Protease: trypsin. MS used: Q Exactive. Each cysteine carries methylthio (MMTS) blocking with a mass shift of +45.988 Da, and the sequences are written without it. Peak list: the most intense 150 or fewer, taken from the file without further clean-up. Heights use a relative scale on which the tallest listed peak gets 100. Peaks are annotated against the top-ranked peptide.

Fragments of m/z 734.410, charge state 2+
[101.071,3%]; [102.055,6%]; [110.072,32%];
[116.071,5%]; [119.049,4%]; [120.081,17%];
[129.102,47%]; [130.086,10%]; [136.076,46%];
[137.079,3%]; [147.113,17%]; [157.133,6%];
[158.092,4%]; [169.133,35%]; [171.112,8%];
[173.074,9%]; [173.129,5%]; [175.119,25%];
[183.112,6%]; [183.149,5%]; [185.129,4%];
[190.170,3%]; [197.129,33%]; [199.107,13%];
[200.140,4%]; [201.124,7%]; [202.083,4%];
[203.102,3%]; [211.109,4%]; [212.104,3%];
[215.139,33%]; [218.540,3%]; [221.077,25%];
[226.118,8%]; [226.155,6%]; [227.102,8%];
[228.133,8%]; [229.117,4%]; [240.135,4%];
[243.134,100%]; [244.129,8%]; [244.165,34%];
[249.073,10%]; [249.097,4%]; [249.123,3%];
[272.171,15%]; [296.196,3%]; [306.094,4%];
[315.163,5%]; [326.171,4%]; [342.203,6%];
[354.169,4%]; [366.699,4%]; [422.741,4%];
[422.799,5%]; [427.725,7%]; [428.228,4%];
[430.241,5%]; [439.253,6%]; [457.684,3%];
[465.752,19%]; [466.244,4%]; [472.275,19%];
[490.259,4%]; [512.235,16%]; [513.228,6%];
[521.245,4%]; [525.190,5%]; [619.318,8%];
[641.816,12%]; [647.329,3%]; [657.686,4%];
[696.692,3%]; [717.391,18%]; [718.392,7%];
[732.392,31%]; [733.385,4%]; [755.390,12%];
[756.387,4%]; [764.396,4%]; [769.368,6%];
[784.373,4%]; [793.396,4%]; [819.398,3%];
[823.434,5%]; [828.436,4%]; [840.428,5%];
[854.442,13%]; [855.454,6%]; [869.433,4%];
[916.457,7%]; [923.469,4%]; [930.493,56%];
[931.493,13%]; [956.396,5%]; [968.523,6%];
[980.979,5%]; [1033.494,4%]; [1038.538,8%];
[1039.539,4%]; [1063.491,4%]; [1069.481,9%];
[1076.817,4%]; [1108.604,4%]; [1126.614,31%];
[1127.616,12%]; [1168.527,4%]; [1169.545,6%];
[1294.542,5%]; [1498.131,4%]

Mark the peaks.
y1 +K = 147.113, y4 +PVE = 472.275, y6 +PY = 732.392, y6(2+) = 366.699, y8 +PT = 930.493, y8(2+) = 465.752, y10 +PV = 1126.614, b2 +IE = 243.134, b3 +V = 342.203, b4 +P = 439.253, y1-H2O = 129.102, y1-NH3 = 130.086, y10-H2O = 1108.604, a2 = 215.139, int VPV = 296.196, int EVP = 326.171, Imm-E = 102.055, Imm-Y = 136.076, Imm-Y M+1 = 137.079, y8 M+1 = 931.493, y10 M+1 = 1127.616

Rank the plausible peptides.
IEVPVPTPYPVEK
Confidence: 99%

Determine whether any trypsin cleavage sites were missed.
None present.

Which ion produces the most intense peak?
The ion b2 accounts for m/z 243.134: the first 2 residues (IE), charge 1+.

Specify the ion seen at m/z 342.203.
The peak at m/z 342.203 comes from b3, that is, the first 3 residues (IEV), charge 1+.

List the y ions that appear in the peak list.
y1, y4, y6, y8 and y10.